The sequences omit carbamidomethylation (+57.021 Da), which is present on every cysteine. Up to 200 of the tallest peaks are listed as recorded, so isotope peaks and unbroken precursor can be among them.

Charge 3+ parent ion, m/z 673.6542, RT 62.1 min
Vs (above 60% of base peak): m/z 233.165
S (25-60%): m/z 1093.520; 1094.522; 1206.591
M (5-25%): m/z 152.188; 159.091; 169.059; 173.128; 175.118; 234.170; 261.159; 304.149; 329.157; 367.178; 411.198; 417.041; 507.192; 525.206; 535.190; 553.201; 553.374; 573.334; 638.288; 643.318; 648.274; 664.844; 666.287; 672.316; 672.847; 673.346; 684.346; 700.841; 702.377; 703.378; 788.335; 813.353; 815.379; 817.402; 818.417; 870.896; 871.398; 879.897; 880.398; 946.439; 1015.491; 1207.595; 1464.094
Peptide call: FIEGGDGHLFEDEEIK[+27.9949]R [fairly confident, 85%]
Monoisotopic mass: 2017.9381 Da
Backbone bonds with an ion: 11 of 16
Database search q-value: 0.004
Source protein: Periostin (POSTN, Q15063)
Position in protein: 790-806
Organism: Homo sapiens
Precursor neutral mass: 2017.941 Da
Residues the ladder does not order: F1-I2, G4-D6, G7-H8, I15-K16
Peak labels: 175.118 (y1); 233.165 (a2); 234.170 (a2 iso1); 261.159 (b2); 573.334 (y4); 700.841 (y11^2+); 702.377 (y5); 703.378 (y5 iso1); 788.335 (b14^2+); 813.353 (b8); 815.379 (y14^2+); 817.402 (y6); 870.896 (y15-H2O^2+); 871.398 (y15-H2O^2+ iso1); 879.897 (y15^2+); 880.398 (y15^2+ iso1); 946.439 (y7); 1093.520 (y8); 1094.522 (y8 iso1); 1206.591 (y9); 1207.595 (y9 iso1)

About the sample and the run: The origin of the sample is Homo sapiens. Recorded for this sample: strain: SGBS; material: differentiating adipocytes (cells); treatment: adipogenic differentiation; extract: acetyl-lysine immunoaffinity enriched peptides. Proteolysis: trypsin. The data come from Q Exactive HF.